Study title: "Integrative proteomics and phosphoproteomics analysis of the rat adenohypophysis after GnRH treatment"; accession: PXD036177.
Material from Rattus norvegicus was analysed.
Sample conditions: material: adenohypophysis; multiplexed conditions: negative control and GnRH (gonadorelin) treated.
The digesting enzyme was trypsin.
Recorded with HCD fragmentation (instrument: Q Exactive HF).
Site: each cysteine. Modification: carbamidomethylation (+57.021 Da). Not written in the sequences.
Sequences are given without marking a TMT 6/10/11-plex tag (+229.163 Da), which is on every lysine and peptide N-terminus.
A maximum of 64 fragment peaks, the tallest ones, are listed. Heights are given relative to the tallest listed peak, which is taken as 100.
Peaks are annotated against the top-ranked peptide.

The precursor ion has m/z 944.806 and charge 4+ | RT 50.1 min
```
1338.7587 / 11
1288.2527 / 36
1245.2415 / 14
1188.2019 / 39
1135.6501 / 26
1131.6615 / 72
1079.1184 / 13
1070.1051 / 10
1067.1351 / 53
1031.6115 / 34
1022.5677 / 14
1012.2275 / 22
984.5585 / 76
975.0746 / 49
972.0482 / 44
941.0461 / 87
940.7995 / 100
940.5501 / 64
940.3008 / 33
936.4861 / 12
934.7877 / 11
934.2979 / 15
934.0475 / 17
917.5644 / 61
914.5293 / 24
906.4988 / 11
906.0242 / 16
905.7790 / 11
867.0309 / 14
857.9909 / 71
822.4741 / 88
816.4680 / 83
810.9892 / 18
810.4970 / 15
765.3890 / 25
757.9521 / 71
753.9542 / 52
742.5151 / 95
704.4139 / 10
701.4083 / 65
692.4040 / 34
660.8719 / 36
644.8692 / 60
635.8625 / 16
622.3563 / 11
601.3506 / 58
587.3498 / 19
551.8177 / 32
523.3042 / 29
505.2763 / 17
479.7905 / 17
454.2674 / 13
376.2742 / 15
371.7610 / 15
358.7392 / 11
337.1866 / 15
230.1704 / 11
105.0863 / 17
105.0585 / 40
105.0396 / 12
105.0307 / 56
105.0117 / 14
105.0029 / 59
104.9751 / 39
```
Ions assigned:
230.17: intact tag
358.74: b(2)^2+
371.76: y(4)^2+
479.79: b(5)^2+
523.30: b(6)^2+
551.82: b(7)^2+
601.35: b(8)^2+
635.86: b(9)-H2O^2+
644.87: b(9)^2+
692.40: b(10)-H2O^2+
701.41: b(10)^2+
742.52: y(4)
753.95: y(11)^2+
757.95: b(11)^2+
810.50: y(12)^2+
822.47: b(12)^2+
857.99: b(13)^2+
867.03: y(13)^2+
906.02: b(14)-NH3^2+
914.53: b(14)^2+
917.56: y(14)^2+
940.30: precursor-H2O^4+
940.55: precursor-NH3^4+
940.80: precursor-NH3^4+ isotope
941.05: precursor-NH3^4+ 2nd isotope
972.05: b(15)^2+
975.07: y(15)^2+
1012.23: b(25)^3+
1022.57: b(16)^2+
1031.61: y(16)^2+
1067.14: y(17)^2+
1070.11: b(17)-H2O^2+
1079.12: b(17)^2+
1131.66: y(18)^2+
1135.65: b(18)^2+
1188.20: y(19)^2+
1288.25: y(21)^2+
Likeliest peptide: KEGNASGVSLLEALDTILPPTRPTDKPLR
Match confidence: confident
Alternative assignments: none found
PTMs: only the fixed ones; Elemental formula: C159[13C]12H290N41[15N]3O50; Calculated monoisotopic mass: 3775.1816 Da; Explained intensity: 70%; Cleavages seen: 16 of 28; Measured neutral mass: 3775.195 Da; Order taken from the database: K1-E2, G3-A5, P19-D25, K26-R29